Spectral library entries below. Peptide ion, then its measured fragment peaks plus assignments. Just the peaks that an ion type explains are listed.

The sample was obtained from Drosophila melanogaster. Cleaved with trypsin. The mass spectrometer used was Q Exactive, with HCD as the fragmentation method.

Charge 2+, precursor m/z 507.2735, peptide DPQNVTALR
101.071 643 immonium Q
158.092 457 y1-NH3
175.119 999 y1
185.092 611 a2
195.075 242 b2-H2O
213.086 320 b2
359.240 339 y3
460.287 895 y4
559.356 432 y5
673.399 906 y6
784.433 355 y7-NH3
801.455 467 y7
Match confidence: 99%